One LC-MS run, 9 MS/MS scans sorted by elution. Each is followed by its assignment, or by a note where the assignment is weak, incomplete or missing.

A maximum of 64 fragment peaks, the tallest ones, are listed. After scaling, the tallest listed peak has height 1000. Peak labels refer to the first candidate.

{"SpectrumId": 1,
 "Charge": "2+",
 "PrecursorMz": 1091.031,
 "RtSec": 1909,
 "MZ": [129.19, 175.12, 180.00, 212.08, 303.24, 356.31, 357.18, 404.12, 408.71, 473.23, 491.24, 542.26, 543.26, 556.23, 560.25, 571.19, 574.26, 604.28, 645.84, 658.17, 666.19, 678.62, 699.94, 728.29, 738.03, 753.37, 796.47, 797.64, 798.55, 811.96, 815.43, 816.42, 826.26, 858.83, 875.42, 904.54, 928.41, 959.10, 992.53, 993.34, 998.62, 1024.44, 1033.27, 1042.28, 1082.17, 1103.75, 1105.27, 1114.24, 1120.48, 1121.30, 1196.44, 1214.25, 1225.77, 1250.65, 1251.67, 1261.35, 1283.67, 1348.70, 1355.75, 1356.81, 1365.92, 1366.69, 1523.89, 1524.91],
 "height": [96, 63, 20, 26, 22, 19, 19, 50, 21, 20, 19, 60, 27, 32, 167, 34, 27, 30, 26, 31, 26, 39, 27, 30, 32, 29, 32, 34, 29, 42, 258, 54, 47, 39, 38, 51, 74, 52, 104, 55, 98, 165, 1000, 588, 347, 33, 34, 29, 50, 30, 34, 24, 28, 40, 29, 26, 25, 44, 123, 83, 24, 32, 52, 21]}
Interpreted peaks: 175.12 y1+ +R, 303.24 y2+ +Q, 604.28 y5+ +SIT, 815.43 y7+ +PN, 928.41 y8+ +L, 1355.75 y12+, 1523.89 y14+ +PA, 491.24 b5+, 658.17 b6+ +S(ph), 826.26 b8+ +PA, 1024.44 b10+ +PT, 1366.69 b13+ +QTL, 473.23 b5-H2O+, 560.25 b6-H3PO4+, 728.29 b8-H3PO4+, 1348.70 b13-H2O+, 1042.28 parent-H3PO4++, 1082.17 parent-H2O++, 816.42 y7+ isotope, 1356.81 y12+ isotope, 1524.91 y14+ isotope
ID: KSTSSS(ph)PAPTQTLPNSITQR - 70% / KS(ph)TSSSPAPTQTLPNSITQR - 10% / KSTS(ph)SSPAPTQTLPNSITQR - 5% / KSTSS(ph)SPAPTQTLPNSITQR - 5%
The site of the modification is ambiguous.
Species: Mus musculus; Measured neutral mass: 2180.047 Da

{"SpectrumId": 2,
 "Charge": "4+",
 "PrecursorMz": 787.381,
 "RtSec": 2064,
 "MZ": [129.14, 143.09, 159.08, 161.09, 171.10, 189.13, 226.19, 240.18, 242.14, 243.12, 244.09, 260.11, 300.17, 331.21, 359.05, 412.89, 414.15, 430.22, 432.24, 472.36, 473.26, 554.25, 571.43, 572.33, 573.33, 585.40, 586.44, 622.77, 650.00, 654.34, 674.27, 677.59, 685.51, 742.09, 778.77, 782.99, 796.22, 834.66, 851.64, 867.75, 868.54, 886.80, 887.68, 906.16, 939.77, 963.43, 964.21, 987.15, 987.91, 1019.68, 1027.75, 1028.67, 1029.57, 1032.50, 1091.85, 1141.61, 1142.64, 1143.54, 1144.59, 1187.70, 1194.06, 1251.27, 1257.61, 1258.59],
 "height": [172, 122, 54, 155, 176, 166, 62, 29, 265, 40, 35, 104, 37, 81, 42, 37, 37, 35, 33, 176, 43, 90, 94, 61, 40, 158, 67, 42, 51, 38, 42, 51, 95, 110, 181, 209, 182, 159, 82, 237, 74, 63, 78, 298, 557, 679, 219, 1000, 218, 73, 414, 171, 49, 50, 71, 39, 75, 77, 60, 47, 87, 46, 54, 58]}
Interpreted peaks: 472.36 y4+, 585.40 y5+ +L, 1027.75 y20++, 1194.06 y23++ +GFK, 1251.27 y24++ +N, 834.66 y24+++, 867.75 y25+++ +V, 906.16 y26+++ +D, 939.77 y27+++ +T, 963.43 y28+++ +A, 987.15 y29+++ +A, 189.13 b2+ +ST, 260.11 b3+ +A, 331.21 b4+ +A, 432.24 b5+ +T, 171.10 b2-H2O+, 242.14 b3-H2O+, 414.15 b5-H2O+, 161.09 a2+, 782.99 parent-H2O++++, 473.26 y4+ isotope, 586.44 y5+ isotope
ID: STAATDVNGFKPSGSENPKNN(deam)GNSADLPLSR - 35% / STAATDVNGFKPSGSEN(deam)PKNNGNSADLPLSR - 25% / STAATDVNGFKPSGSENPKN(deam)NGNSADLPLSR - 20% / STAATDVN(deam)GFKPSGSENPKNNGNSADLPLSR - 15%
The site of the modification is ambiguous.
Species: Mus musculus; Measured neutral mass: 3145.495 Da

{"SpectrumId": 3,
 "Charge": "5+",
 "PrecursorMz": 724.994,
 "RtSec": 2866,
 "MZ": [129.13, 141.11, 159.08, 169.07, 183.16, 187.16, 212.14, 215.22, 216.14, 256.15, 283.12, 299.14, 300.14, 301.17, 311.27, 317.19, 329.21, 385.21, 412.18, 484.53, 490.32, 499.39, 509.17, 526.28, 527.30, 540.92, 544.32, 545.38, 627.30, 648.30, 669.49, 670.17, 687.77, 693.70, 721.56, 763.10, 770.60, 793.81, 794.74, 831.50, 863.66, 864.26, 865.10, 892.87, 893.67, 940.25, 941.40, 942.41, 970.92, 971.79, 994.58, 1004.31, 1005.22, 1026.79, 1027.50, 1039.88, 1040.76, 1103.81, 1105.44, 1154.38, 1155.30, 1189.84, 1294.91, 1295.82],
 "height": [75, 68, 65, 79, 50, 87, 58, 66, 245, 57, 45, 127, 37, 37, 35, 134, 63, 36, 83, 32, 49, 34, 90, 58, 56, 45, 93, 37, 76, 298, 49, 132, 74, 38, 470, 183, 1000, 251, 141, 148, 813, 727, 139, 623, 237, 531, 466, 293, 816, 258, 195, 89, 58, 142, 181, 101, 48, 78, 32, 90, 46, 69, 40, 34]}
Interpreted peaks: nothing assigned
ID: no confident match
Measured neutral mass: 3619.934 Da

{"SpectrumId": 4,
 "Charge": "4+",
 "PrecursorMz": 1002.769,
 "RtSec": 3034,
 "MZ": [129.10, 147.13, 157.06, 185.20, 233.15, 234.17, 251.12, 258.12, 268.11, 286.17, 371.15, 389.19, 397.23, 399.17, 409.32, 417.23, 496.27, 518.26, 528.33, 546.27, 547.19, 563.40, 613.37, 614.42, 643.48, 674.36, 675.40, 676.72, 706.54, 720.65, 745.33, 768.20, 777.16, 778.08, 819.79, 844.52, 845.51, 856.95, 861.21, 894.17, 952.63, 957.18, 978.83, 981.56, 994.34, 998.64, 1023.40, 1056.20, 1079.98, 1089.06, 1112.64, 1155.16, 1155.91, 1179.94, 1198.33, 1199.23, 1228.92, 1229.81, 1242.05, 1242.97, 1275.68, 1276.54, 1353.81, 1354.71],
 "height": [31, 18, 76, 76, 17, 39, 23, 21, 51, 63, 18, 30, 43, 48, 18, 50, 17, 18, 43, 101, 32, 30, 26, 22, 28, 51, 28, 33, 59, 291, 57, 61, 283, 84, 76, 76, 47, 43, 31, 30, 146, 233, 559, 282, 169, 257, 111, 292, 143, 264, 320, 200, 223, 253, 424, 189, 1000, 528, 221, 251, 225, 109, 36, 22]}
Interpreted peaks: 147.13 y1+ +K, 1023.40 y9+, 1228.92 y23++, 1353.81 y25++ +HL, 1112.64 y32+++, 1155.16 y33+++ +Q, 1198.33 y34+++ +E, 1242.05 y35+++ +M, 1275.68 y36+++ +T, 185.20 b2+ +SP, 286.17 b3+ +T, 417.23 b4+ +M, 546.27 b5+ +E, 674.36 b6+ +Q, 745.33 b7+ +A, 844.52 b8+ +V, 720.65 b14++, 777.16 b15++ +L, 861.21 b17++ +PA, 129.10 y1-H2O+, 1242.97 y36-H3PO4+++, 268.11 b3-H2O+, 399.17 b4-H2O+, 157.06 a2+, 389.19 a4+, 1179.94 y23-H3PO4++ or y22++, 998.64 parent-H2O++++, 547.19 b5+ isotope, 675.40 b6+ isotope, 845.51 b8+ isotope
ID: SPTMEQAVQTASAHLPAPAPVGRRS(ph)PVPARPLPPTSQK - 30% / SPTMEQAVQTASAHLPAPAPVGRRSPVPARPLPPTS(ph)QK - 20% / SPTMEQAVQTASAHLPAPAPVGRRSPVPARPLPPT(ph)SQK - 5%
The site of the modification is ambiguous.
Measured neutral mass: 4007.047 Da

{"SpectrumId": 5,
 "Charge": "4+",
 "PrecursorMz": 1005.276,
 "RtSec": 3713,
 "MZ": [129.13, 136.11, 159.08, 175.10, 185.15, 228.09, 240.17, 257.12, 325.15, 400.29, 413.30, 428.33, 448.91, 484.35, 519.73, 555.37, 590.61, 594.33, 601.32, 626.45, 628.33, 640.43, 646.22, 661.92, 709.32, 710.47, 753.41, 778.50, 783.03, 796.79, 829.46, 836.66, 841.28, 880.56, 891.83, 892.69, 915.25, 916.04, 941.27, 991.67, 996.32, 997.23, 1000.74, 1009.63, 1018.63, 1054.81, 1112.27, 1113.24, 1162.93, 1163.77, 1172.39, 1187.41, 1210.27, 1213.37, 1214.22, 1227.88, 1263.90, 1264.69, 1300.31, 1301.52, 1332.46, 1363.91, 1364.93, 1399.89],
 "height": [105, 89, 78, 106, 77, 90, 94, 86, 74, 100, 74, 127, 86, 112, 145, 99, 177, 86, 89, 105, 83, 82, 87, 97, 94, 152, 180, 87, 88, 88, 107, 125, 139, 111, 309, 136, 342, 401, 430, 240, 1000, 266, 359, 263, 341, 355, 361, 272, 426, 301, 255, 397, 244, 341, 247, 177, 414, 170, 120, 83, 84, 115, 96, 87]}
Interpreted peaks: nothing assigned
ID: no reliable match
Measured neutral mass: 4017.075 Da

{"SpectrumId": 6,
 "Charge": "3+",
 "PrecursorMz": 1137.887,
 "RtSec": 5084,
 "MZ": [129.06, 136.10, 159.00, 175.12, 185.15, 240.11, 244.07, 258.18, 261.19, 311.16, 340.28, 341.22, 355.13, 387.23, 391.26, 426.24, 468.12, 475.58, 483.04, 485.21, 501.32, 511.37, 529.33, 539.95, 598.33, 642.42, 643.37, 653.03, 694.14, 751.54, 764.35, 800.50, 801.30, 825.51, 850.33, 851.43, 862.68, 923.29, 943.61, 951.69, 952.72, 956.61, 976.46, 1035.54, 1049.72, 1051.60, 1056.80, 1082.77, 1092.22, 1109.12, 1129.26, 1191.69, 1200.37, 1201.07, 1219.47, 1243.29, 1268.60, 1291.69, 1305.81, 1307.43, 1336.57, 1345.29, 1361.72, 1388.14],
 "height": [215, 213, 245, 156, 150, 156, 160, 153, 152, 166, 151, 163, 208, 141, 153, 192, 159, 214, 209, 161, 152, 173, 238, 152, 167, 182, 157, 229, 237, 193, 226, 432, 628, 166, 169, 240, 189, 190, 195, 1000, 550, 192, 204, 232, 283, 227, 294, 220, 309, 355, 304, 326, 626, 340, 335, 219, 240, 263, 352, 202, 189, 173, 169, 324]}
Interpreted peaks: nothing assigned
ID: unidentified
Measured neutral mass: 3410.639 Da

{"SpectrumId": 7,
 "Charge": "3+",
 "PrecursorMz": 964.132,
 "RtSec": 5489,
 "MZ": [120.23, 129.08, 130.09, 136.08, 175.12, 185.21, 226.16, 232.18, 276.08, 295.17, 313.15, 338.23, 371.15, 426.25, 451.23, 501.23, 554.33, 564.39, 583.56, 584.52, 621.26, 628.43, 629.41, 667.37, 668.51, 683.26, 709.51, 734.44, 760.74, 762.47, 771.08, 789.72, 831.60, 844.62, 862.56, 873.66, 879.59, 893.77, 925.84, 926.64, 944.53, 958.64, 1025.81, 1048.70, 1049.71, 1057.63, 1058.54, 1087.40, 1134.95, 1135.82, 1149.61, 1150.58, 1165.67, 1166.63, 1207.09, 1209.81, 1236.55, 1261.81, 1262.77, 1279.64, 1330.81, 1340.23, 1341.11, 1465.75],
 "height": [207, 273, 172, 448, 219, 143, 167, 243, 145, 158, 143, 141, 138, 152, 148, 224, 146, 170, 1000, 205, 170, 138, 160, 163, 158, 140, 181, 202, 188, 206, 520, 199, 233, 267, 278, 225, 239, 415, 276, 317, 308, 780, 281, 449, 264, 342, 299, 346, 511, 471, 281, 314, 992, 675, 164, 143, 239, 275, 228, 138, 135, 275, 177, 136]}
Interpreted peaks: 175.12 y1+ +R, 501.23 y4+ +PND, 629.41 y5+ +Q, 1149.61 y9+, 1236.55 y10+ +S, 760.74 y12++ +PW, 451.23 b8++, 734.44 b14++, 1057.63 b19++, 683.26 b6-NH3+, 1150.58 b11-H2O+, 1048.70 b19-H2O++, 120.23 imm(F), 136.08 imm(Y)
ID: KECELPNSVPACVPWSPYLFQPNDR isolated at M+1 - 65%
Measured neutral mass: 2889.374 Da (M+1 peak)

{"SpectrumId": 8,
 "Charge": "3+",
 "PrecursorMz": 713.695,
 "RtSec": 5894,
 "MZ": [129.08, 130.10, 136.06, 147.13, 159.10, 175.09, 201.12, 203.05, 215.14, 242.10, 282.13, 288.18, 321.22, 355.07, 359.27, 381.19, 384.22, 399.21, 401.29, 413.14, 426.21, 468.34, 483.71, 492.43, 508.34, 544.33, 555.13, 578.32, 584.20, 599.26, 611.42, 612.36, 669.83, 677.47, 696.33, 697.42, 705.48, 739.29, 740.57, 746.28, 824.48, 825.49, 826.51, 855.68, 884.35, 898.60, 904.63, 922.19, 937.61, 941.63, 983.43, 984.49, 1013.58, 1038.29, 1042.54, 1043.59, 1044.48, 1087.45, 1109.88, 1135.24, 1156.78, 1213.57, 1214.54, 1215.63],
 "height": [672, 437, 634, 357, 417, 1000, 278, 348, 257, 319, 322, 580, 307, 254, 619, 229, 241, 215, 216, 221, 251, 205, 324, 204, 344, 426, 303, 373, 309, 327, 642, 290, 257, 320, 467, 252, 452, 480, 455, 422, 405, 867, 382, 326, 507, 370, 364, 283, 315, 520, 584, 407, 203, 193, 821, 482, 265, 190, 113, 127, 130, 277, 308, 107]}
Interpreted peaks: 175.09 y1+ +R, 288.18 y2+ +L, 401.29 y3+ +L, 611.42 y5+ +PI, 740.57 y6+ +Q(deam), 855.68 y7+ +D, 1156.78 y10+ +ITS, 468.34 b4+, 884.35 b8+, 983.43 b9+ +V, 492.43 b9++, 384.22 y3-NH3+, 201.12 y3++ or b2-NH3+, 599.26 b5+ or b11++, 612.36 y5+ isotope, 984.49 b9+ isotope
ID: CNLHMNGNVITSDQ(deam)PILLR - 75% / CNLHMN(deam)GNVITSDQPILLR - 10%
The site of the modification is ambiguous.
Species: Mus musculus; Measured neutral mass: 2138.063 Da

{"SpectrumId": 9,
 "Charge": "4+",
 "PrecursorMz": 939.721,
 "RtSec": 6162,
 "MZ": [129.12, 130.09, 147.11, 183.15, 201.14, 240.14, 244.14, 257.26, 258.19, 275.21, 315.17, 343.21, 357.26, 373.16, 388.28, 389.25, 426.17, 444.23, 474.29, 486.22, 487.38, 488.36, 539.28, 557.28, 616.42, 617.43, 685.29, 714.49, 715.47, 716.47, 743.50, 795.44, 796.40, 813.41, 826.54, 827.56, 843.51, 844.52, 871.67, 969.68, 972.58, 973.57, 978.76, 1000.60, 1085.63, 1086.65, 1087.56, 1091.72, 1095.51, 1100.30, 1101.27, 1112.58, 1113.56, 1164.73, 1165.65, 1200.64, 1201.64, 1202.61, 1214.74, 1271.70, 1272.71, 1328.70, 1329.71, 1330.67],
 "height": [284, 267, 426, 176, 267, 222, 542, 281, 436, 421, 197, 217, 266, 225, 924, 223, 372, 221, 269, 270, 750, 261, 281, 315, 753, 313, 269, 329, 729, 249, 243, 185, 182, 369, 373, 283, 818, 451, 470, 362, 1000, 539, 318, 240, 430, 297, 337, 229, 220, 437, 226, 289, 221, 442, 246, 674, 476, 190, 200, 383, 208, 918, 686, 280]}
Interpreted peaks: 147.11 y1+ +K, 275.21 y2+ +Q, 388.28 y3+ +L, 487.38 y4+ +V, 616.42 y5+ +E, 715.47 y6+ +V, 843.51 y7+ +Q, 972.58 y8+ +E, 1085.63 y9+ +L, 1200.64 y10+ +D, 1271.70 y11+ +A, 1328.70 y12+ +G, 714.49 y13++ +V, 201.14 b2+ +EA, 315.17 b3+ +N, 444.23 b4+ +E, 557.28 b5+ +L, 685.29 b6+ +Q, 343.21 b6++, 813.41 b7+ +Q, 1112.58 b9+ +WI, 871.67 b15++, 978.76 b17++ +LT, 1100.30 b19++ +NE, 1164.73 b20++ +E, 129.12 y1-H2O+, 257.26 y2-H2O+, 183.15 b2-H2O+, 426.17 b4-H2O+, 539.28 b5-H2O+, 795.44 b7-H2O+, 1095.51 b9-NH3+, 969.68 b17-H2O++, 389.25 y3+ isotope, 488.36 y4+ isotope, 617.43 y5+ isotope, 716.47 y6+ isotope, 844.52 y7+ isotope, 973.57 y8+ isotope, 1086.65 y9+ isotope, 1113.56 b9+ isotope, 1201.64 y10+ isotope, 1272.71 y11+ isotope, 1329.71 y12+ isotope
ID: EANELQQWITEKEAALTNEEVGADLEQVEVLQK isolated at M+1 - 75%
Measured neutral mass: 3754.855 Da (M+1 peak)

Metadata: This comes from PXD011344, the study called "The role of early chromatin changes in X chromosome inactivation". Species of origin: Mus musculus. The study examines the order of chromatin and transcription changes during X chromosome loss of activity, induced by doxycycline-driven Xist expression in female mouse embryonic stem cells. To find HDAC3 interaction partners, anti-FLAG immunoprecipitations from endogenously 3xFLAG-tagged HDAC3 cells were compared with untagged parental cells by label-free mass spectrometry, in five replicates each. Recorded for this sample: strain: TX1072 female embryonic stem cell line or derived clone; material: embryonic stem cell nuclear extract; extract: anti-FLAG immunoprecipitation, on-bead digest. Peptides were produced with trypsin as the protease. Fragment spectra were generated by HCD and measured on Orbitrap Fusion. Fragment tolerance: 0.5 m/z.